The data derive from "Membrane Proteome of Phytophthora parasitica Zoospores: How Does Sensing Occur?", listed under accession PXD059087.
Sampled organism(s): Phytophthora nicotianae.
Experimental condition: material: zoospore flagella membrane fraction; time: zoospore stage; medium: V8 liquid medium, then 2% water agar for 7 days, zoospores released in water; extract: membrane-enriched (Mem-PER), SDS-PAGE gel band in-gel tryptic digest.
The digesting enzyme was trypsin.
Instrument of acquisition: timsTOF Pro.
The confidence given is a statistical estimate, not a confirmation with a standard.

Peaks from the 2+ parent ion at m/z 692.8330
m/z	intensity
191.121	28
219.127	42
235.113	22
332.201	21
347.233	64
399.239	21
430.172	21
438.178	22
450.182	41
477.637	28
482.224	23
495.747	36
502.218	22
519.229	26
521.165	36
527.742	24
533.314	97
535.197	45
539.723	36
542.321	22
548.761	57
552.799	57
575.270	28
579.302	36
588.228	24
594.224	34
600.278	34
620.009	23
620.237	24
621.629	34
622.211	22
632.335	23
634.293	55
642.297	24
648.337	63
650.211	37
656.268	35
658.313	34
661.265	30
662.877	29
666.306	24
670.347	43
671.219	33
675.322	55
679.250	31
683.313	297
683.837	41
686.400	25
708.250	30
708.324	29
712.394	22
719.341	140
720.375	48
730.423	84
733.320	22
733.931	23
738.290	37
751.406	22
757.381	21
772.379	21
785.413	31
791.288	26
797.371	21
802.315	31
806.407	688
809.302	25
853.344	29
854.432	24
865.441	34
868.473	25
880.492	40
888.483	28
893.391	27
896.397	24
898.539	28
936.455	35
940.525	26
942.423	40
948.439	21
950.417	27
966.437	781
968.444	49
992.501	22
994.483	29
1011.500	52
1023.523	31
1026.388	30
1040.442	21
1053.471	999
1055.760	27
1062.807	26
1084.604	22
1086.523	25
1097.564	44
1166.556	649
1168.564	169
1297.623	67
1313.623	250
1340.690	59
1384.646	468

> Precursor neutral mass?
Using (m/z − 1.00728) × 2, the mass is 1383.651 Da.

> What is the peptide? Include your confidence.
AFLSC[Carbamidomethyl]SADWTVK - 99%

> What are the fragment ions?
191.121 [a2] | 332.201 [b3] | 347.233 [y3] | 533.314 [y4] | 575.270 [y10-NH3 2+] | 648.337 [y5] | 806.407 [y7] | 966.437 [y8] | 1053.471 [y9] | 1166.556 [y10] | 1313.623 [y11]

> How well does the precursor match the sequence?
We calculate m/z 692.8319, so the error is +1.6 ppm.

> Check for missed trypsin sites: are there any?
There are none.

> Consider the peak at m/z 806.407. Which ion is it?
The annotation at m/z 806.407 is y7, which stands for the last 7 residues (SADWTVK), charge 1+.

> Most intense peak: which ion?
Ion: y9. m/z: 1053.471. Corresponds to the last 9 residues (SCSADWTVK), charge 1+.